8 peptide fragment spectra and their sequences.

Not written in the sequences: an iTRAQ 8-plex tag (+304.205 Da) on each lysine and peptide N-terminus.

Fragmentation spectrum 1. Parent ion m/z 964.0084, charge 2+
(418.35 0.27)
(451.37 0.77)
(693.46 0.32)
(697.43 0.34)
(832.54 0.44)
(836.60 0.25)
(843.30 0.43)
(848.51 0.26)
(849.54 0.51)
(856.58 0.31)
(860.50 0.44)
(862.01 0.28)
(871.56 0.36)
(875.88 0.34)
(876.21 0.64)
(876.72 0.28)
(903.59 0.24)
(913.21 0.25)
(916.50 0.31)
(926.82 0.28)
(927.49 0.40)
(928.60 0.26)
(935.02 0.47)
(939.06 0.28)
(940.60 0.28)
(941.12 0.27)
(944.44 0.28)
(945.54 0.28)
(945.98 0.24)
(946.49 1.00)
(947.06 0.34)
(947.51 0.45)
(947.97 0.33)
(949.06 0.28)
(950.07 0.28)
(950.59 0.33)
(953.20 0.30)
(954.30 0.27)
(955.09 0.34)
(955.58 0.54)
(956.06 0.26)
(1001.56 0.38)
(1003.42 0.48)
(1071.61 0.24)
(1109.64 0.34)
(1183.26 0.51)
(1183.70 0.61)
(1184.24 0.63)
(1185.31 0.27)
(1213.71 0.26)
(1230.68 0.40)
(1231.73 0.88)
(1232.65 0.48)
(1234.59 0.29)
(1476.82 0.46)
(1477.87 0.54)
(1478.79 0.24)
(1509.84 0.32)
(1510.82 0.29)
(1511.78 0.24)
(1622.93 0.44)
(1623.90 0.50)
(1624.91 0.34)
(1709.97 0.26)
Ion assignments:
418.35  b1
451.37  y1
693.46  b3
697.43  y3
856.58  b4
927.49  b5
928.60  b5 13C
955.09  p-H2O^2+
1071.61  y7
1213.71  b8-NH3
1230.68  b8
1234.59  y8
1476.82  b10
1509.84  y10
1510.82  y10 13C
Candidate sequences:
- LFQYASTDMDK	near certain, 99%
Mods: only the fixed ones
Chemical formula: C72[13C]14H135N19[15N]2O26S
Measured neutral mass: 1926.002 Da

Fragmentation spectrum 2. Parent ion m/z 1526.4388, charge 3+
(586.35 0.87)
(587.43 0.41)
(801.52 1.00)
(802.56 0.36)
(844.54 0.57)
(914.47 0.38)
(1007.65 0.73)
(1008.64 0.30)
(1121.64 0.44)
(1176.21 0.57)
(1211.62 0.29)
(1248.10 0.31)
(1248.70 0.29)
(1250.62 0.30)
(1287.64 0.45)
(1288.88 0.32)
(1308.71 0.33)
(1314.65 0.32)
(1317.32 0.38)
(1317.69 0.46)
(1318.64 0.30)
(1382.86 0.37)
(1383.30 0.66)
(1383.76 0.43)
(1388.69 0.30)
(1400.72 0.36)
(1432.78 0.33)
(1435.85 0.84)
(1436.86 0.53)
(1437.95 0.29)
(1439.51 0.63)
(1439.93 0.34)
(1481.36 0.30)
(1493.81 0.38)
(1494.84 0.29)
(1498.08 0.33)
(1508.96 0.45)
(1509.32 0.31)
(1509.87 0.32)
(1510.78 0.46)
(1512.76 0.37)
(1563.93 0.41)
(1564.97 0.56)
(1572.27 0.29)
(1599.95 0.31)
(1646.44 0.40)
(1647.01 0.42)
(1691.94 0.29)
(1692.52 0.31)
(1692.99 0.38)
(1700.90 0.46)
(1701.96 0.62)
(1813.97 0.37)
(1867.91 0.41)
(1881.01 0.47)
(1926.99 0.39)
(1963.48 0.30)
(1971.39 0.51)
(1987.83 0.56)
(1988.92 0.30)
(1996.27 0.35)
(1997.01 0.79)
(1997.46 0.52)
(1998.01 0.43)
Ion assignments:
586.35  y5
587.43  y5 13C
801.52  y8
802.56  y8 13C
844.54  b5
914.47  y9
1007.65  b6
1008.64  b6 13C
1121.64  b7
1211.62  b19^2+
1287.64  y12
1317.32  b22-H2O^2+
1382.86  b23^2+
1400.72  y13
1435.85  b9
1436.86  b9 13C
1439.51  b24^2+
1563.93  b11
1572.27  y31^2+
1599.95  y15
1691.94  b12
1700.90  y16
1813.97  y17
1926.99  y18
Candidate sequences:
- QGQIIYNWQGAQSTQDEVAASAILTAQLDEELGGTPVQSR	very likely, 90%
Mods: only the fixed ones
Chemical formula: C190[13C]7H314N55[15N]O69
Protein match: Gelsolin (Gsn, Q68FP1)
Position in protein: 484-523
Measured neutral mass: 4576.295 Da

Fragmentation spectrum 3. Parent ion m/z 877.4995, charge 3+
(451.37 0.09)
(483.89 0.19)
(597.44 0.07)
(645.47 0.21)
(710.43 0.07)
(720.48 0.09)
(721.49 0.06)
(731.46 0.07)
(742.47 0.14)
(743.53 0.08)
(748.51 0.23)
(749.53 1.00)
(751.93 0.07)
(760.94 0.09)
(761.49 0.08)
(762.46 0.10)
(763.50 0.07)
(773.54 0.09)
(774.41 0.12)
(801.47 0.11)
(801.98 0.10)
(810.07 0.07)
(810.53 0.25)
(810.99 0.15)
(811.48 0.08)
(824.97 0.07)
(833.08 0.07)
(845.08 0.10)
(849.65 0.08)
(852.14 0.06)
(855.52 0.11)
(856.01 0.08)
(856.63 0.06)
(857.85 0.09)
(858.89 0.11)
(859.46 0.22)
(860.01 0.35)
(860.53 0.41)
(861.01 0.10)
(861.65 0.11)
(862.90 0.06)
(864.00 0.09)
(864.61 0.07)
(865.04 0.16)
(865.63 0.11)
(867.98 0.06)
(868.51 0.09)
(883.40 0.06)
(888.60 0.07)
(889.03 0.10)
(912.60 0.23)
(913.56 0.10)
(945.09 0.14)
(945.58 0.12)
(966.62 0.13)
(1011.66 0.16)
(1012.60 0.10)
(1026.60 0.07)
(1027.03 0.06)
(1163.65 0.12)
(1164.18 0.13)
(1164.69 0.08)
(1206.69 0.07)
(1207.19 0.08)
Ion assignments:
451.37  y1
483.89  b3^2+
597.44  y8-H2O^2+
710.43  b7^2+
742.47  y3
743.53  y3 13C
751.93  b8-H2O^2+
760.94  b8^2+
801.47  b9-H2O^2+
810.53  b9^2+
833.08  y12^2+
855.52  y4
860.01  b10^2+
888.60  b11^2+
912.60  y5
913.56  y5 13C
945.09  b12^2+
966.62  b3
1011.66  y6
1012.60  y6 13C
1026.60  b13^2+
Candidate sequences:
- NKDPLNETVVGLYQK	near certain, 99%
Mods: only the fixed ones
Chemical formula: C97[13C]21H196N29[15N]3O34
Measured neutral mass: 2629.477 Da

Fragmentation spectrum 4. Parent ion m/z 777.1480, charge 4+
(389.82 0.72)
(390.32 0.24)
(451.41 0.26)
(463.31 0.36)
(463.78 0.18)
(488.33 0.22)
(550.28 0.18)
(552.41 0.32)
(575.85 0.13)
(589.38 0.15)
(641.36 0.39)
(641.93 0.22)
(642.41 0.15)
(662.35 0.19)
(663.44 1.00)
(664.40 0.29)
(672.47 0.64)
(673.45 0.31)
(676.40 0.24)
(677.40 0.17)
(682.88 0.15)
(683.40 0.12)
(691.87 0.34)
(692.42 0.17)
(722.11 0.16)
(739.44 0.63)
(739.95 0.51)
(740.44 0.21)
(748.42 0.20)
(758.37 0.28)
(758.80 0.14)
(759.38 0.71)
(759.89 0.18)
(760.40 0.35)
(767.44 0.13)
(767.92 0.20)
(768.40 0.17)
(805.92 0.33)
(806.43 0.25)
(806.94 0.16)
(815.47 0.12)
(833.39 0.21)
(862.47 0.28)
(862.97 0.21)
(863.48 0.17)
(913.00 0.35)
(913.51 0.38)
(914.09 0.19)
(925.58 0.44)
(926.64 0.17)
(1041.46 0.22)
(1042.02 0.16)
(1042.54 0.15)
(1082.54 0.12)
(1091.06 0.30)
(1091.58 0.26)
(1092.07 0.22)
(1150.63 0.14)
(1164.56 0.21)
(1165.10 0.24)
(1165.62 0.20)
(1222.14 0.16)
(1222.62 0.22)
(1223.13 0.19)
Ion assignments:
389.82  y4^2+
451.41  y1
463.31  y5^2+
550.28  b2
552.41  y2
663.44  b3
739.44  b10-H2O^2+ or y10-H2O^2+
748.42  y10^2+ or b10^2+
805.92  y11^2+ or b11^2+
862.47  y12^2+
913.00  y13^2+
925.58  y5
926.64  y5 13C
1041.46  b15^2+
1091.06  b16^2+ or y16-H2O^2+
1150.63  b7
1164.56  b17^2+ or y17-H2O^2+
1222.14  y18^2+
Candidate sequences:
- NMIPFDQMTIDDLNEVFPETK	near certain, 99%
Mods: only the fixed ones
Chemical formula: C124[13C]14H217N31[15N]2O43S2
Protein match: ATP synthase peripheral stalk subunit d, mitochondrial (Atp5pd, P31399)
Position in protein: 124-144
Measured neutral mass: 3104.563 Da

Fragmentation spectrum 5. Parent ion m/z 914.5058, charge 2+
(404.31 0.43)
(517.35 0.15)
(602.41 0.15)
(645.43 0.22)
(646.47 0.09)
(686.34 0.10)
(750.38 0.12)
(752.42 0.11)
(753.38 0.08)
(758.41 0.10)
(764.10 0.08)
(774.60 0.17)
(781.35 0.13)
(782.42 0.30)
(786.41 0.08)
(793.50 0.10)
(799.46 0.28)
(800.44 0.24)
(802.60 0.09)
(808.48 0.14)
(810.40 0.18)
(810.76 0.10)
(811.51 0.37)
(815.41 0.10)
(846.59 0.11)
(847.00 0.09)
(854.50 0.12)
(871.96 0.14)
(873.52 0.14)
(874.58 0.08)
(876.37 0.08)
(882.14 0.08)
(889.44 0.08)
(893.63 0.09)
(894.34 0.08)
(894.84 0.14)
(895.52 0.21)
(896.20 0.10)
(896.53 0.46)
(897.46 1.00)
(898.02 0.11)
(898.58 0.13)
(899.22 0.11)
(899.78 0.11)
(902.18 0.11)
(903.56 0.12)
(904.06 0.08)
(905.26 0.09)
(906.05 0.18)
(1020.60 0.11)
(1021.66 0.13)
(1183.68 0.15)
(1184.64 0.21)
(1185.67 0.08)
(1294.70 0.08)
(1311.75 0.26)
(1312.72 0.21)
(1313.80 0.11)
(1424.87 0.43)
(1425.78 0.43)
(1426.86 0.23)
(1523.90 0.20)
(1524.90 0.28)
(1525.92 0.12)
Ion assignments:
404.31  b1
517.35  b2
602.41  y6
645.43  b3
646.47  b3 13C
802.60  y8
808.48  b4
873.52  y9
874.58  y9 13C
1020.60  y10
1183.68  y11
1294.70  y12-NH3
1311.75  y12
1312.72  y12 13C
1424.87  y13
1425.78  y13 13C
Candidate sequences:
- VIQYFASIAAIGDR	near certain, 99%
Mods: only the fixed ones
Chemical formula: C77[13C]7H134N21[15N]O23
Measured neutral mass: 1826.997 Da

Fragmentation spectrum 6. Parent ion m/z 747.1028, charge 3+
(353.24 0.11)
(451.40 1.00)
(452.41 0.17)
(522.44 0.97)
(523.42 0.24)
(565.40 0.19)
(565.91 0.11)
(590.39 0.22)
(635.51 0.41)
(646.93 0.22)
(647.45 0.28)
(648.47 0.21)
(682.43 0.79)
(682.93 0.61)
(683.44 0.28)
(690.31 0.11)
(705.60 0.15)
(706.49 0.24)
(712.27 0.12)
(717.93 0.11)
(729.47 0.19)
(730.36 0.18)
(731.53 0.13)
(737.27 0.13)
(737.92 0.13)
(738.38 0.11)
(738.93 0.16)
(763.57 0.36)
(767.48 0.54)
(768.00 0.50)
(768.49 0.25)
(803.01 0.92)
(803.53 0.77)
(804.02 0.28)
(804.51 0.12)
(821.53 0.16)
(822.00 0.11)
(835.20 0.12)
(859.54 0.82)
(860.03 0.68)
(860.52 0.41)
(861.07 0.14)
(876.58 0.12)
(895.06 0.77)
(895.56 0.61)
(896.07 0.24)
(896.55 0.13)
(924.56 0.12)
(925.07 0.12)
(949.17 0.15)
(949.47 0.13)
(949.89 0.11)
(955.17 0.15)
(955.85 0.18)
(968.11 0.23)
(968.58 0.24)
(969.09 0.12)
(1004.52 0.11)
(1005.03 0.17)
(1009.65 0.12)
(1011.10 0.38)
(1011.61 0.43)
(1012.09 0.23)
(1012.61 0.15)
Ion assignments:
451.40  y1
452.41  y1 13C
522.44  y2
523.42  y2 13C
565.40  b8^2+
635.51  y3
646.93  b9^2+
682.43  b10^2+
706.49  y4
738.93  b11^2+
763.57  y5
767.48  b12^2+
803.01  b13^2+
859.54  b14^2+
876.58  y6
895.06  b15^2+
Candidate sequences:
- GQNVQQVAYAIGALAK	very likely, 90%
Mods: only the fixed ones
Chemical formula: C86[13C]14H167N27[15N]2O28
Protein match: Myosin-7 (Myh7, P02564)
Position in protein: 414-429
Measured neutral mass: 2238.287 Da

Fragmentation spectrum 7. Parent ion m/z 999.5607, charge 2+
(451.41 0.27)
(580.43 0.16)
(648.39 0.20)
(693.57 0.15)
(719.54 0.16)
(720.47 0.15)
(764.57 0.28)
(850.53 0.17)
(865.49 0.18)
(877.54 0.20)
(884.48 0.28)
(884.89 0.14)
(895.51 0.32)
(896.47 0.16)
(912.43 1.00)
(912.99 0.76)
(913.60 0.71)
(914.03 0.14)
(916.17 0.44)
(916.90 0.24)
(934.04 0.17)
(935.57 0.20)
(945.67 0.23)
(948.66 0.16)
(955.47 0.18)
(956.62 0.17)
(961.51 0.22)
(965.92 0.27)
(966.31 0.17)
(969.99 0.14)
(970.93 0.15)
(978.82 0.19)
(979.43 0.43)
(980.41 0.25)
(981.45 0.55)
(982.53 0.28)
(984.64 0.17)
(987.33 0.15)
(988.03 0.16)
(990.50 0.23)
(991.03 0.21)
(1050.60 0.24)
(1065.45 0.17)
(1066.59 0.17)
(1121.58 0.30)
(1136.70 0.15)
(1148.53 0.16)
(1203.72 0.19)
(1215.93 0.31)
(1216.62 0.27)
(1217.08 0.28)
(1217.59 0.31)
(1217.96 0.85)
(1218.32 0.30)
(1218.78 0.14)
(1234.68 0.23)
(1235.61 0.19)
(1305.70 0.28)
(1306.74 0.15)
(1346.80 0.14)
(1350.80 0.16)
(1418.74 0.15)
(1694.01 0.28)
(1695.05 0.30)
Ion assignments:
451.41  y1
580.43  y2
648.39  b3
693.57  y3
719.54  b4
764.57  y4
850.53  b5
877.54  y5
948.66  y6
961.51  b6-H2O
979.43  b6
980.41  b6 13C
990.50  p-H2O^2+
1050.60  b7
1121.58  b8
1216.62  b9-H2O
1234.68  b9
1235.61  b9 13C
1305.70  b10
1306.74  b10 13C
1350.80  y10
1418.74  b11
Candidate sequences:
- TLEAMEAALALEK	near certain, 99%
Mods: only the fixed ones
Chemical formula: C74[13C]14H152N20[15N]2O27S
Measured neutral mass: 1997.107 Da

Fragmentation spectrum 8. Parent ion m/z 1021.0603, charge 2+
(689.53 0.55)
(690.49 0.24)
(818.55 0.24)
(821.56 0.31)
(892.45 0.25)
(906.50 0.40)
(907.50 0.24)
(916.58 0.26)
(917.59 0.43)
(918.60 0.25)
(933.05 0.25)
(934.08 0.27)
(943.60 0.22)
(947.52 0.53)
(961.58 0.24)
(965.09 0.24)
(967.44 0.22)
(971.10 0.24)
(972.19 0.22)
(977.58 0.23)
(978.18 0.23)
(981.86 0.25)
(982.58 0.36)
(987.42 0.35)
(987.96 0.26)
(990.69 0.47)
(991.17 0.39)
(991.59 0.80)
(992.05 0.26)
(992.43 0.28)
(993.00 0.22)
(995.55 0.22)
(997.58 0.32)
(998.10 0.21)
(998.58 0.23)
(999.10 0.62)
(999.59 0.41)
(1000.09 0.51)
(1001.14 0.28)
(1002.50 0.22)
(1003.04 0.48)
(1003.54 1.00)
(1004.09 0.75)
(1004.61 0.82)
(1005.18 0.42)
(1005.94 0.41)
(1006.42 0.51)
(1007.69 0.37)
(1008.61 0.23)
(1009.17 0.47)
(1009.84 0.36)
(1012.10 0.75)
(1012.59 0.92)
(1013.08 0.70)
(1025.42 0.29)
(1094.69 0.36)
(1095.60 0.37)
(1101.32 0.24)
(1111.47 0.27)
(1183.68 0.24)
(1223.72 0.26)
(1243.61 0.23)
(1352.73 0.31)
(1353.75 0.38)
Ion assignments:
689.53  b3
690.49  b3 13C
818.55  b4
947.52  b5
977.58  y9-H2O
995.55  y9
1012.10  p-H2O^2+
1094.69  y10
1183.68  b7
1223.72  y11
1352.73  y12
Candidate sequences:
- LRDEEVHTGLGELLR	very likely, 90%
Mods: only the fixed ones
Chemical formula: C81[13C]7H149N26[15N]O28
Protein match: Serpin H1 (Serpinh1, A6I6G9)
Position in protein: 101-115
Measured neutral mass: 2040.106 Da

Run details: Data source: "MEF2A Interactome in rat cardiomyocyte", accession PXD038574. The sample was taken from Rattus norvegicus. Sample conditions: strain: Sprague Dawley; material: primary neonatal cardiomyocytes; treatment: anti-Flag immunoprecipitation; medium: DMEM/F12 with 10% fetal bovine serum; mixed conditions: 3 Flag-MEF2A transfected and 3 non-transfected control IPs. Digested with trypsin. MS2 spectra: CID, acquired on Orbitrap Fusion. Low-resolution MS/MS; allow 0.5 m/z on fragment masses.